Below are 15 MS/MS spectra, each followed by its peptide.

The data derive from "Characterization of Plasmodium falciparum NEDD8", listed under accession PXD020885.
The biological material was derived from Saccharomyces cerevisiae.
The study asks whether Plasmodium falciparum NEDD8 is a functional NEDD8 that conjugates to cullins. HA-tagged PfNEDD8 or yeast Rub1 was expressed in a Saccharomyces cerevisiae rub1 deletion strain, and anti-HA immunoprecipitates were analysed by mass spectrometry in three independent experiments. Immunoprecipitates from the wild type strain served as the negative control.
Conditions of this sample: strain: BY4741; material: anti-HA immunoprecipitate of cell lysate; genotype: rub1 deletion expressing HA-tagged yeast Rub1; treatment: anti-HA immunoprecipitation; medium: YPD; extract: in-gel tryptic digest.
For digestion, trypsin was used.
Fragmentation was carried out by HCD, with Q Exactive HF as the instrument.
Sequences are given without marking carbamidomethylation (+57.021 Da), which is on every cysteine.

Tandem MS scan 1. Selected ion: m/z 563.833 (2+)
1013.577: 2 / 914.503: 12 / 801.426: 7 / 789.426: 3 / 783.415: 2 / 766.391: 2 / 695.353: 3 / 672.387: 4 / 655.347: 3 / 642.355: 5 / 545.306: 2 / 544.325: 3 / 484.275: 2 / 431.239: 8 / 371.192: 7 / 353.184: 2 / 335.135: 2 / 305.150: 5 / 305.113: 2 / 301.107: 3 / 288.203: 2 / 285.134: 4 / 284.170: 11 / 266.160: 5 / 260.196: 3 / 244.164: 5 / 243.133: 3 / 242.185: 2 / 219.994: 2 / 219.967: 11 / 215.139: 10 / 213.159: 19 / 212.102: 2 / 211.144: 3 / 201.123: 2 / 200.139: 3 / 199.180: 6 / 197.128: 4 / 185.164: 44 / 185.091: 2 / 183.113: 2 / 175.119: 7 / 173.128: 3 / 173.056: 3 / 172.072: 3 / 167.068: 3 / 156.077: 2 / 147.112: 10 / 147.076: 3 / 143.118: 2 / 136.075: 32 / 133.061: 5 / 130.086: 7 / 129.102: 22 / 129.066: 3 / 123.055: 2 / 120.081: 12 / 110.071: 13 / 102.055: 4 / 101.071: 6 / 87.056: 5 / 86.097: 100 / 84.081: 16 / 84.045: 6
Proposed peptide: IVIEQIFHK, very high, 99%
Molecular formula: C54H87N13O13; Theoretical neutral mass: 1125.6546 Da; Cleavages seen: 8 of 8
Fragment annotation: 84.045: immonium E-H2O, 84.081: immonium K-NH3, 86.097: immonium L/I, 101.071: immonium Q, 102.055: immonium E, 110.071: immonium H, 120.081: immonium F, 129.102: y(1)-H2O, 130.086: y(1)-NH3, 147.112: y(1), 185.164: a(2), 213.159: b(2), 215.139: IE-CO internal, 243.133: IE internal, 266.160: y(2)-H2O, 284.170: y(2), 285.134: FH internal, 353.184: IEQ-H2O internal, 371.192: IEQ internal, 431.239: y(3), 484.275: IEQI internal, 544.325: y(4), 655.347: y(5)-NH3, 672.387: y(5), 783.415: y(6)-H2O, 801.426: y(6), 914.503: y(7), 1013.577: y(8)

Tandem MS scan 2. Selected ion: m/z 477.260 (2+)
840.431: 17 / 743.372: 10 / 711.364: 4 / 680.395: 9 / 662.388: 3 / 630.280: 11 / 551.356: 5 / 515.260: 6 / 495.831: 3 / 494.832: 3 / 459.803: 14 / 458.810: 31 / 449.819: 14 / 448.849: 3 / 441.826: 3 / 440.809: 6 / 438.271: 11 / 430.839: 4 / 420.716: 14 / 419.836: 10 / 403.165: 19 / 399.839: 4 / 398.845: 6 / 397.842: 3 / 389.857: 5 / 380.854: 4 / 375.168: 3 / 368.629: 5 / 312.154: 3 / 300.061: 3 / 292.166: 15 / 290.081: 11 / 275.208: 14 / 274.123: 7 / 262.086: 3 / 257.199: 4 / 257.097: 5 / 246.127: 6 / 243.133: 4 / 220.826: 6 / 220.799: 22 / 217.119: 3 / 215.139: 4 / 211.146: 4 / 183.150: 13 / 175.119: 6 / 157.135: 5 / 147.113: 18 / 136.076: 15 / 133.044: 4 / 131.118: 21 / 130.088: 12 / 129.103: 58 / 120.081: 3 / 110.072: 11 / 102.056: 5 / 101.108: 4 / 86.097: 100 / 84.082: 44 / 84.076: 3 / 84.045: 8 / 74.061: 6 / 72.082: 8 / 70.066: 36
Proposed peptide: LCEIYKK, very high, 99%
Molecular formula: C43H72N10O12S; Theoretical neutral mass: 952.5052 Da; Cleavages seen: 6 of 6
Fragment annotation: 84.045: immonium E-H2O, 84.082: immonium K-NH3, 86.097: immonium L/I, 101.108: immonium K, 102.056: immonium E, 129.103: y(1)-H2O, 130.088: y(1)-NH3, 133.044: immonium C(cam), 136.076: immonium Y, 147.113: y(1), 246.127: a(2), 257.199: y(2)-H2O, 274.123: b(2), 275.208: y(2), 375.168: a(3), 403.165: b(3), 420.716: y(6)^2, 438.271: y(3), 551.356: y(4), 662.388: y(5)-H2O, 680.395: y(5), 840.431: y(6)

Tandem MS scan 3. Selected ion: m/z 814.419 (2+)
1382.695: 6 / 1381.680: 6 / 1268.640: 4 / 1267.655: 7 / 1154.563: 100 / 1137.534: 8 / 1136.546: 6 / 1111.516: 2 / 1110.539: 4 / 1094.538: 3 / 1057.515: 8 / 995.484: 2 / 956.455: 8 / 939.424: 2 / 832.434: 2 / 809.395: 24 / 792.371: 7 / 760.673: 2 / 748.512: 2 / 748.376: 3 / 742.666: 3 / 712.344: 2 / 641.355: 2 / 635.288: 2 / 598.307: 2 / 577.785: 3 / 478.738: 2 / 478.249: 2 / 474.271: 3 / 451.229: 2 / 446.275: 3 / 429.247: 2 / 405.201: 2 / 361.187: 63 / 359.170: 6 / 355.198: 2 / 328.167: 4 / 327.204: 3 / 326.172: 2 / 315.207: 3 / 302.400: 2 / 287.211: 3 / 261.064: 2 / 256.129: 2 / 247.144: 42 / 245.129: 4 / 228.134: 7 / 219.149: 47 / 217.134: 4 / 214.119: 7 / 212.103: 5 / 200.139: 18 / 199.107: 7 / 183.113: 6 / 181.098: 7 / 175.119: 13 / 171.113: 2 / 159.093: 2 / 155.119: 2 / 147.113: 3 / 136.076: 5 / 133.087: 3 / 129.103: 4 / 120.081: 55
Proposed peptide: FVNLPTFPNFFER, very high, 99%
Molecular formula: C80H110N18O19; Theoretical neutral mass: 1626.8195 Da; Cleavages seen: 9 of 12
Fragment annotation: 120.081: immonium F, 171.113: PT-CO internal, 175.119: y(1), 181.098: PT-H2O internal, 199.107: PT internal, 200.139: NL-CO internal, 212.103: PN internal, 214.119: VN internal, 217.134: FP-CO internal, 219.149: a(2), 228.134: NL internal, 245.129: FP internal, 247.144: b(2), 327.204: VNL internal, 359.170: FPN internal, 361.187: b(3), 405.201: y(6)^2, 446.275: a(4), 451.229: y(3), 474.271: b(4), 478.738: y(7)^2, 577.785: y(9)^2, 712.344: y(5), 792.371: y(6)-NH3, 809.395: y(6), 956.455: y(7), 1057.515: y(8), 1136.546: y(9)-H2O, 1137.534: y(9)-NH3, 1154.563: y(9), 1267.655: y(10), 1381.680: y(11), 1382.695: y(11) M+1

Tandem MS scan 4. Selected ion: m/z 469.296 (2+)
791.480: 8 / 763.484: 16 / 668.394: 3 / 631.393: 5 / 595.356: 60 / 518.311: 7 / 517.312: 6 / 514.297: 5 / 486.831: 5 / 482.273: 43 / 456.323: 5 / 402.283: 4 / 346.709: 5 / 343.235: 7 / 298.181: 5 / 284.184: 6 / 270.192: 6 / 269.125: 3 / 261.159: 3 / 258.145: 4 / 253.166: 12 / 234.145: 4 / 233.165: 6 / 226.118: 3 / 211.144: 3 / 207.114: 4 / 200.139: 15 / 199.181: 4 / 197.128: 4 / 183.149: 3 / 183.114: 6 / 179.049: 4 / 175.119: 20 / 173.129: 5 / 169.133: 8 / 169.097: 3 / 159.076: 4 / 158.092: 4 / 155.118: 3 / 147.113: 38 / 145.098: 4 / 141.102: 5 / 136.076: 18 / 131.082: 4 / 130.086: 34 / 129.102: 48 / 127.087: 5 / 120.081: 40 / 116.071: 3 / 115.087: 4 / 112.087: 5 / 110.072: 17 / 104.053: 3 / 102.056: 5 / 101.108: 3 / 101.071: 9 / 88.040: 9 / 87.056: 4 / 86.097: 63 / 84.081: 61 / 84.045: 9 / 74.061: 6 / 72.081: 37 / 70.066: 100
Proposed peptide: LRPDLPVK, very high, 99%
Molecular formula: C43H76N12O11; Theoretical neutral mass: 936.5757 Da; Cleavages seen: 5 of 7
Fragment annotation: 70.066: immonium P, 72.081: immonium V, 84.081: immonium K-NH3, 86.097: immonium L/I, 88.040: immonium D, 101.108: immonium K, 112.087: immonium R-NH3, 129.102: y(1)-H2O, 130.086: y(1)-NH3, 147.113: y(1), 169.133: PV-CO internal, 183.149: LP-CO internal, 197.128: PV internal, 211.144: LP internal, 253.166: b(2)-NH3, 270.192: b(2), 298.181: b(5)^2, 343.235: y(3), 346.709: b(6)^2, 456.323: y(4), 482.273: b(4), 595.356: b(5), 668.394: y(6), 763.484: a(7), 791.480: b(7)

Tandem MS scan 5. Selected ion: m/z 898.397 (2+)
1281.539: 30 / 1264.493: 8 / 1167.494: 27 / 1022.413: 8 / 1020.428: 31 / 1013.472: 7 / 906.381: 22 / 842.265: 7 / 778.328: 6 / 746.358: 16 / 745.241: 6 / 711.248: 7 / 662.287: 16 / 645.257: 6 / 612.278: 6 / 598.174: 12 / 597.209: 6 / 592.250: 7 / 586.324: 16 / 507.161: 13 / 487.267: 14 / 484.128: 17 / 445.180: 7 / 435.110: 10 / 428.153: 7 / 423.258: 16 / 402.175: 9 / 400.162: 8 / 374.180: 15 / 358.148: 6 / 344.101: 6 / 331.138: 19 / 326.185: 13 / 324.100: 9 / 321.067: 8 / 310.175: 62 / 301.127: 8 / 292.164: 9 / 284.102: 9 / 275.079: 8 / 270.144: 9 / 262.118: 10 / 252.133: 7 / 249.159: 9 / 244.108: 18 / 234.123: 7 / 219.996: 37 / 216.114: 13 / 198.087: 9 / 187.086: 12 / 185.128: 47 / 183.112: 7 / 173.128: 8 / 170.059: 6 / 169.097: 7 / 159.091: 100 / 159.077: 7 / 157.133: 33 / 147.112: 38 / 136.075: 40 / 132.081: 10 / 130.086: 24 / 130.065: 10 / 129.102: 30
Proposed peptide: IASGWNFNCCYIYK, very high, 99%
Molecular formula: C82H114N20O22S2; Theoretical neutral mass: 1794.7858 Da; Cleavages seen: 10 of 13
Fragment annotation: 129.102: y(1)-H2O, 130.086: y(1)-NH3, 136.075: immonium Y, 147.112: y(1), 157.133: a(2), 159.077: AS internal, 159.091: immonium W, 185.128: b(2), 216.114: GW-CO internal, 234.123: NF-CO internal, 244.108: GW internal, 262.118: NF internal, 275.079: NC internal, 292.164: y(2)-H2O, 301.127: WN internal, 310.175: y(2), 321.067: CC internal, 324.100: CY internal, 331.138: SGW internal, 358.148: GWN internal, 402.175: ASGW internal, 423.258: y(3), 435.110: NCC internal, 445.180: SGWN internal, 484.128: CCY internal, 586.324: y(4), 598.174: NCCY internal, 612.278: b(6)-NH3, 746.358: y(5), 906.381: y(6), 1020.428: y(7), 1167.494: y(8), 1264.493: y(9)-NH3, 1281.539: y(9)

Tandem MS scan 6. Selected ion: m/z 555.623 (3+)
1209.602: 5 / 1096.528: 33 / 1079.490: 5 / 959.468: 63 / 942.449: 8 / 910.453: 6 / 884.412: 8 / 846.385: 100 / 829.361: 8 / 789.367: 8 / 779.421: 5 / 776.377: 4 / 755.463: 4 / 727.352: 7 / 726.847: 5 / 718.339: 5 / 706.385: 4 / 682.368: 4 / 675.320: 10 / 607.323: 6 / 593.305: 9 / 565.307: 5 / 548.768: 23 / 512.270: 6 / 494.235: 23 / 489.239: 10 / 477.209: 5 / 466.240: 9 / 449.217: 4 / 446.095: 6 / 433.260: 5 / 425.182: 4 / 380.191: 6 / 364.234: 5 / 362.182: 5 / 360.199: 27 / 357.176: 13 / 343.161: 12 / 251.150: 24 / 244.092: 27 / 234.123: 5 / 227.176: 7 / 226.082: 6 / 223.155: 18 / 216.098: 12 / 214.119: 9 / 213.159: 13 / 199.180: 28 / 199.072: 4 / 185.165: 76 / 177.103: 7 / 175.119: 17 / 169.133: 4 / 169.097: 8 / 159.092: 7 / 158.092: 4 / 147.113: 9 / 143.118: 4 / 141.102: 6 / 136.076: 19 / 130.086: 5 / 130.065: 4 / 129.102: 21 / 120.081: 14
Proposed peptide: IVNELHIGNWEGQR, very high, 99%
Molecular formula: C73H113N23O22; Theoretical neutral mass: 1663.8431 Da; Cleavages seen: 11 of 13
Fragment annotation: 158.092: y(1)-NH3, 159.092: immonium W, 175.119: y(1), 185.165: a(2), 213.159: b(2), 214.119: VN internal, 216.098: NE-CO internal, 223.155: LH-CO internal, 226.082: NE-H2O internal, 244.092: NE internal, 251.150: LH internal, 343.161: VNE internal, 357.176: NEL internal, 360.199: y(3), 362.182: ELH-H2O internal, 364.234: LHI internal, 380.191: ELH internal, 489.239: y(4), 494.235: NELH internal, 548.768: y(9)^2, 675.320: y(5), 706.385: b(6), 718.339: y(12)-NH3^2, 726.847: y(12)^2, 727.352: y(12)^2 M+1, 776.377: y(13)^2, 789.367: y(6), 829.361: y(7)-NH3, 846.385: y(7), 942.449: y(8)-NH3, 959.468: y(8), 1079.490: y(9)-NH3, 1096.528: y(9), 1209.602: y(10)

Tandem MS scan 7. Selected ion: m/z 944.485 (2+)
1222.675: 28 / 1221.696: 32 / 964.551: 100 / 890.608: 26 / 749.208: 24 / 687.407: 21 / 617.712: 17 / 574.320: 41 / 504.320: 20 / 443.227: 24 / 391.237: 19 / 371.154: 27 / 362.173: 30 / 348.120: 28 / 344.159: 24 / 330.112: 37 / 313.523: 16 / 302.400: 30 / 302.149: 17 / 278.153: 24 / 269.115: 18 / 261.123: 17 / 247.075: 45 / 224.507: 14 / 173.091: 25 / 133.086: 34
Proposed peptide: MDTATFSGIPYTVLLMK, high, 90%
Molecular formula: C86H138N18O25S2; Theoretical neutral mass: 1886.9522 Da; Cleavages seen: 7 of 16
Fragment annotation: 173.091: TA internal, 247.075: b(2), 261.123: y(2)-NH3, 278.153: y(2), 330.112: b(3)-H2O, 344.159: PYT-H2O internal, 348.120: b(3), 362.173: PYT internal, 391.237: y(3), 504.320: y(4), 574.320: PYTVL internal, 687.407: y(6)-NH3, 964.551: y(8), 1221.696: y(11)

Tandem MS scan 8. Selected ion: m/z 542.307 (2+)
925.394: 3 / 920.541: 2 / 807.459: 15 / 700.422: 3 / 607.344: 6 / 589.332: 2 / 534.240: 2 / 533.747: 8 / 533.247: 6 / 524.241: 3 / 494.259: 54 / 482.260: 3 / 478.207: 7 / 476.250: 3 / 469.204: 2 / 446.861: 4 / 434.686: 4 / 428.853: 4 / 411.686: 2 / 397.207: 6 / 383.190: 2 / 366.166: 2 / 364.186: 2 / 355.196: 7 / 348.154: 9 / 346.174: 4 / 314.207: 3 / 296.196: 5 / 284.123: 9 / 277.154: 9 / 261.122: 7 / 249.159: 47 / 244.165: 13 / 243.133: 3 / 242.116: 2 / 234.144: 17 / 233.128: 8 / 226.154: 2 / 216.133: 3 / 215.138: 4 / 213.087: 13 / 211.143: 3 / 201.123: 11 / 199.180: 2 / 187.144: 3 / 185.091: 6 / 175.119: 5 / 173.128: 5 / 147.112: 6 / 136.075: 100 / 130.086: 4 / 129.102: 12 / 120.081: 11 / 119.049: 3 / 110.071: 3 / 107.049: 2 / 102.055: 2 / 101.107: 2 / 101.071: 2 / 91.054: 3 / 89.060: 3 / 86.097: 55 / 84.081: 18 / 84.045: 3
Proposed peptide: YLSLLPYSK, very high, 99%
Molecular formula: C53H82N10O14; Theoretical neutral mass: 1082.6012 Da; Cleavages seen: 8 of 8
Fragment annotation: 84.081: immonium K-NH3, 86.097: immonium L/I, 101.107: immonium K, 129.102: y(1)-H2O, 130.086: y(1)-NH3, 136.075: immonium Y, 147.112: y(1), 173.128: LS-CO internal, 201.123: LS internal, 211.143: LP internal, 216.133: y(2)-H2O, 233.128: PY-CO internal, 234.144: y(2), 249.159: a(2), 261.122: PY internal, 277.154: b(2), 296.196: LSL-H2O internal, 314.207: LSL internal, 346.174: b(3)-H2O, 348.154: PYS internal, 364.186: b(3), 397.207: y(3), 476.250: y(4)-H2O, 494.259: y(4), 589.332: y(5)-H2O, 607.344: y(5), 807.459: y(7), 920.541: y(8)

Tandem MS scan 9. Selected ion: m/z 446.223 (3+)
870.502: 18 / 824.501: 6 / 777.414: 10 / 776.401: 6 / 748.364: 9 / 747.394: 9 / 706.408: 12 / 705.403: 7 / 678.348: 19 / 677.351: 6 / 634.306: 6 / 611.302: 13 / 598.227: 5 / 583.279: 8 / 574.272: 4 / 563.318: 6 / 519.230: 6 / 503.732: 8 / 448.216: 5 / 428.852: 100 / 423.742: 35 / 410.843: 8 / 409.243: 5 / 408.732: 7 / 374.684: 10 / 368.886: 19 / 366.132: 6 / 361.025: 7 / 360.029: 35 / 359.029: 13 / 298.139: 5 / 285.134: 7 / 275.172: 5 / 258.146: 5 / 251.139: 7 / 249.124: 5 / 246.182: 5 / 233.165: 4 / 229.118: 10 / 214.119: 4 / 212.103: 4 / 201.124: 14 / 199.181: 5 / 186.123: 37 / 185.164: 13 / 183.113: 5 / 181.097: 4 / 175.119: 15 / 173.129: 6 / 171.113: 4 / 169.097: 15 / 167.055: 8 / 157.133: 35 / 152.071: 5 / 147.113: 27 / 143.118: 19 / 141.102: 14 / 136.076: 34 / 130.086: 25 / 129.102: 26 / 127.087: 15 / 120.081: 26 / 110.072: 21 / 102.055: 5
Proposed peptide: NVVEFHSDYVK, very high, 99%
Molecular formula: C61H89N15O19; Theoretical neutral mass: 1335.6459 Da; Cleavages seen: 7 of 10
Fragment annotation: 102.055: immonium E, 110.072: immonium H, 120.081: immonium F, 129.102: y(1)-H2O, 130.086: y(1)-NH3, 136.076: immonium Y, 147.113: y(1), 186.123: a(2), 214.119: b(2), 246.182: y(2), 366.132: SDY internal, 374.684: y(6)^2, 409.243: y(3), 448.216: y(7)^2, 503.732: y(8)-H2O^2, 611.302: y(5), 748.364: y(6)

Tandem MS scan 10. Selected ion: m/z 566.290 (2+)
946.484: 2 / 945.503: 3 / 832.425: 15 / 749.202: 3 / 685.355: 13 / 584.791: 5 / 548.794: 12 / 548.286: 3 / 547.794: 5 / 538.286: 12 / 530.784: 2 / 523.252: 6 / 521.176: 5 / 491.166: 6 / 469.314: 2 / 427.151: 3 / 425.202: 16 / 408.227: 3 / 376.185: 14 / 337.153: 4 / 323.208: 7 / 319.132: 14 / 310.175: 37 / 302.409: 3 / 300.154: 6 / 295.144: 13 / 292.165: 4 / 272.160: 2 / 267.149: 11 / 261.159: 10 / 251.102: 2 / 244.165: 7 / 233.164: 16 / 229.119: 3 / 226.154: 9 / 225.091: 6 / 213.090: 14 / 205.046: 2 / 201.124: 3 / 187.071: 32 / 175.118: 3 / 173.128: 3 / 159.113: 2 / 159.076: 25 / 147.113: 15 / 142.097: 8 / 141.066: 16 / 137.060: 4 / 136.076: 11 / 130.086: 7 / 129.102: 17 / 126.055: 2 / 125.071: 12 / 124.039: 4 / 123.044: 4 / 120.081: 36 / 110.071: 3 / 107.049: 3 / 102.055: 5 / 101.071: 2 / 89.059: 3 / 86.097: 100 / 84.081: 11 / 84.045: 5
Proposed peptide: GEIFFLDYK, very high, 99%
Molecular formula: C56H78N10O15; Theoretical neutral mass: 1130.5648 Da; Cleavages seen: 7 of 8
Fragment annotation: 84.045: immonium E-H2O, 84.081: immonium K-NH3, 86.097: immonium L/I, 102.055: immonium E, 120.081: immonium F, 129.102: y(1)-H2O, 130.086: y(1)-NH3, 136.076: immonium Y, 147.113: y(1), 159.076: a(2), 187.071: b(2), 201.124: LD-CO internal, 229.119: LD internal, 233.164: IF-CO internal, 261.159: IF internal, 267.149: FF-CO internal, 272.160: a(3), 292.165: y(2)-H2O, 295.144: FF internal, 300.154: b(3), 310.175: y(2), 376.185: FLD internal, 408.227: IFF internal, 425.202: y(3), 523.252: FFLD internal, 538.286: y(4), 685.355: y(5), 832.425: y(6), 945.503: y(7)

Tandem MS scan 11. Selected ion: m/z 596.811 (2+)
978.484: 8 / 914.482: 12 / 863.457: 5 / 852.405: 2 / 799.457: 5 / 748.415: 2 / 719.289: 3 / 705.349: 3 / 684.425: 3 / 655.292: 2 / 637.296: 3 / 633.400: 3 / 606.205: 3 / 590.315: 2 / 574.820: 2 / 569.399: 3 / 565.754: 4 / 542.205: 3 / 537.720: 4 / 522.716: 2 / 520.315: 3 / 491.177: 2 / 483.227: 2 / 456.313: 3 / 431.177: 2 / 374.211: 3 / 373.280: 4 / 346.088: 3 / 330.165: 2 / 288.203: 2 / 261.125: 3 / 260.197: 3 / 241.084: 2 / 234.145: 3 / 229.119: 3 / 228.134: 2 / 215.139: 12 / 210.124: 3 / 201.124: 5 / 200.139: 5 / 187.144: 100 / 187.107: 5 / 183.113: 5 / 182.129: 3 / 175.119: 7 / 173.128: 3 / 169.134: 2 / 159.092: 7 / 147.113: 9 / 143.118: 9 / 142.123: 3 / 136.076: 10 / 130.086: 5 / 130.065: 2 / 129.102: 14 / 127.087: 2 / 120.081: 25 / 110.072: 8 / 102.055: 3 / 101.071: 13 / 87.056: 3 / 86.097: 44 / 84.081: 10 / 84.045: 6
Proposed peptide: QVIFDLENSK, high, 90%
Molecular formula: C53H85N13O18; Theoretical neutral mass: 1191.6136 Da; Cleavages seen: 5 of 9
Fragment annotation: 84.045: immonium E-H2O, 84.081: immonium K-NH3, 86.097: immonium L/I, 87.056: immonium N, 101.071: a(1), 102.055: immonium E, 120.081: immonium F, 129.102: y(1)-H2O, 130.086: y(1)-NH3, 147.113: y(1), 200.139: a(2), 210.124: b(2)-H2O, 228.134: b(2), 234.145: y(2), 590.315: y(5), 852.405: y(7)

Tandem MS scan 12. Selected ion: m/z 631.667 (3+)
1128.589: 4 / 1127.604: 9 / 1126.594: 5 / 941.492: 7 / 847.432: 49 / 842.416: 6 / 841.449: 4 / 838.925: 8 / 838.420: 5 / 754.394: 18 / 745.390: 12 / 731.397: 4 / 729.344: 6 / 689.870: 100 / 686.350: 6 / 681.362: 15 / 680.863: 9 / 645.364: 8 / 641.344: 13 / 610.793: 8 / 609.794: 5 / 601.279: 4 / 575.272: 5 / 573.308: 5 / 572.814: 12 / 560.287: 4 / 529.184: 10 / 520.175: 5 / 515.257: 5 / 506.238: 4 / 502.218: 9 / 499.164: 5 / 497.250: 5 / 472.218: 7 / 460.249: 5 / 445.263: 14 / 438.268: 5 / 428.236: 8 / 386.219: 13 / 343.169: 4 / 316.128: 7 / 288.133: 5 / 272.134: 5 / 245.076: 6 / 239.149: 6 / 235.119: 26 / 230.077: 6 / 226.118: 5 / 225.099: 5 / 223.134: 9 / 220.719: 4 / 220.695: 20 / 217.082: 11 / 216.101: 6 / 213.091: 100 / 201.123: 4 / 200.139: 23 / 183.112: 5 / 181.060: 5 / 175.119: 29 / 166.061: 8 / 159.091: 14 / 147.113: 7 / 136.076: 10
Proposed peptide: AKWEPHSVVIWDNRR, very high, 99%
Molecular formula: C86H129N27O22; Theoretical neutral mass: 1891.9805 Da; Cleavages seen: 8 of 14
Fragment annotation: 159.091: immonium W, 175.119: y(1), 183.112: b(2)-NH3, 200.139: b(2), 223.134: y(3)^2, 225.099: HS internal, 230.077: DN internal, 235.119: PH internal, 272.134: y(4)-NH3^2, 288.133: WE-CO internal, 316.128: WE internal, 386.219: b(3), 428.236: y(3)-NH3, 445.263: y(3), 497.250: b(4)-H2O, 515.257: b(4), 560.287: y(4), 572.814: y(9)^2, 641.344: y(10)^2, 680.863: y(11)-H2O^2, 681.362: y(11)-NH3^2, 689.870: y(11)^2, 729.344: y(5)-NH3, 745.390: y(12)-H2O^2, 754.394: y(12)^2, 838.420: y(13)-H2O^2, 838.925: y(13)-NH3^2, 841.449: y(6)-H2O, 847.432: y(13)^2, 941.492: y(7)-NH3, 1127.604: y(9)-NH3

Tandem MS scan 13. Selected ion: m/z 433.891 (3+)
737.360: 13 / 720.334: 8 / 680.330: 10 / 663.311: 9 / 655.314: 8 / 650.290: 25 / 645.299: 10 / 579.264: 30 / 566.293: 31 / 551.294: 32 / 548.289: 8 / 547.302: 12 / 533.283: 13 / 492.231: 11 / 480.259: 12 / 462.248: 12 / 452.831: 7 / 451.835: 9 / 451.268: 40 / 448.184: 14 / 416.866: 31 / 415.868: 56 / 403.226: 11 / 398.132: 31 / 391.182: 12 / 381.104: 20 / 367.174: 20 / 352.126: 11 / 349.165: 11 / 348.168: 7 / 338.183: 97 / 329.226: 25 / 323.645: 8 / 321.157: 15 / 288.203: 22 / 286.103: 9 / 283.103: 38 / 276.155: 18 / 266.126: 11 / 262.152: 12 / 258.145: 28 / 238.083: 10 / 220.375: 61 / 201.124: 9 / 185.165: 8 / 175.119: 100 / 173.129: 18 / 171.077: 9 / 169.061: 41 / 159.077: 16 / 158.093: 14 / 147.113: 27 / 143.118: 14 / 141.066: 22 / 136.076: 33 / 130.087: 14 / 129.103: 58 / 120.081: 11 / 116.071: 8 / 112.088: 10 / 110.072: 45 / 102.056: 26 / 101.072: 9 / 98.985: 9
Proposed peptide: GAHTIAVASTDEK, very high, 99%
Molecular formula: C54H90N16O21; Theoretical neutral mass: 1298.6466 Da; Cleavages seen: 9 of 12
Fragment annotation: 101.072: a(2), 102.056: immonium E, 110.072: immonium H, 129.103: y(1)-H2O, 130.087: y(1)-NH3, 147.113: y(1), 258.145: y(2)-H2O, 266.126: b(3), 276.155: y(2), 349.165: b(4)-H2O, 367.174: b(4), 391.182: y(3), 462.248: b(5)-H2O, 480.259: b(5), 492.231: y(4), 533.283: b(6)-H2O, 551.294: b(6), 579.264: y(5)

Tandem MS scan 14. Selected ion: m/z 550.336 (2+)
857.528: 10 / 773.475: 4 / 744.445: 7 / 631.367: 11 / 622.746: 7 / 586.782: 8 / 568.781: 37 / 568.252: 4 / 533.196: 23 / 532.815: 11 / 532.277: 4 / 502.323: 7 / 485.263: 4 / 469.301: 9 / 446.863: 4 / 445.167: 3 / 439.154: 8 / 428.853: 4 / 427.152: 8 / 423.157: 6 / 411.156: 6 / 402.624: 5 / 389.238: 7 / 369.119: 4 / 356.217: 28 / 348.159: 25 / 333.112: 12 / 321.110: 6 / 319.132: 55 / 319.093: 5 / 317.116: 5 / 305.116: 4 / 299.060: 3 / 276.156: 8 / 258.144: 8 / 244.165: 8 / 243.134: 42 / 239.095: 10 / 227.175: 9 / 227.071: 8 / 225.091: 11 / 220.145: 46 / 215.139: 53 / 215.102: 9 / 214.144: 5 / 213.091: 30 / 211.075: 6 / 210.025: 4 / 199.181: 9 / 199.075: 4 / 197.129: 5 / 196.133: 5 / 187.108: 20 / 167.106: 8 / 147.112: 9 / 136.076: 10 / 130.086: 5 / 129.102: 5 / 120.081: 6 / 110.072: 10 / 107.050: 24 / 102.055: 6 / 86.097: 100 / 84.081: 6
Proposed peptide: LELIELLEK, very high, 99%
Molecular formula: C51H90N10O16; Theoretical neutral mass: 1098.6536 Da; Cleavages seen: 7 of 8
Fragment annotation: 84.081: immonium K-NH3, 86.097: immonium L/I, 102.055: immonium E, 129.102: y(1)-H2O, 130.086: y(1)-NH3, 147.112: y(1), 215.139: a(2), 243.134: b(2), 258.144: y(2)-H2O, 276.156: y(2), 356.217: b(3), 389.238: y(3), 469.301: b(4), 485.263: ELIE internal, 502.323: y(4), 631.367: y(5), 744.445: y(6), 857.528: y(7)

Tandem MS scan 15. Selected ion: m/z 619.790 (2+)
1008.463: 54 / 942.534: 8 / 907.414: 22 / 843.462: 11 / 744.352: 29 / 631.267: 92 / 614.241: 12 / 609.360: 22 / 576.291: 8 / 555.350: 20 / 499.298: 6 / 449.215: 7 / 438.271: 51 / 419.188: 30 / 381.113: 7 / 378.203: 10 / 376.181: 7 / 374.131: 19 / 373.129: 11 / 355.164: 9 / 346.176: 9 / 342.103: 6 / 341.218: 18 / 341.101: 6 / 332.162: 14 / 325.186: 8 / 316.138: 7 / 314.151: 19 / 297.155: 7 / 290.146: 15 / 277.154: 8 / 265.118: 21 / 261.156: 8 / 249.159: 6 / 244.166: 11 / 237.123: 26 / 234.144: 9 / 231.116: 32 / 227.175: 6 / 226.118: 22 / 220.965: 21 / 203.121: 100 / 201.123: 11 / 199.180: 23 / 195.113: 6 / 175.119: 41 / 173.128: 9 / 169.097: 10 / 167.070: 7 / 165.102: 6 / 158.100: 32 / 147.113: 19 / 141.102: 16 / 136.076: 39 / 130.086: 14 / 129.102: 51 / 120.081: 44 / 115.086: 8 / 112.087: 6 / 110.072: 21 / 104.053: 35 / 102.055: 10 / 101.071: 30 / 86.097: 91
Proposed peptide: MVTYLPDEDR, very high, 99%
Molecular formula: C53H83N13O19S; Theoretical neutral mass: 1237.5649 Da; Cleavages seen: 7 of 9
Fragment annotation: 86.097: immonium L/I, 102.055: immonium E, 104.053: immonium M, 112.087: immonium R-NH3, 136.076: immonium Y, 173.128: VT-CO internal, 175.119: y(1), 201.123: VT internal, 203.121: a(2), 231.116: b(2), 237.123: TY-CO internal, 249.159: YL-CO internal, 265.118: TY internal, 277.154: YL internal, 290.146: y(2), 314.151: b(3)-H2O, 316.138: y(5)^2, 332.162: b(3), 378.203: TYL internal, 419.188: y(3), 614.241: y(5)-NH3, 631.267: y(5), 744.352: y(6), 907.414: y(7), 1008.463: y(8)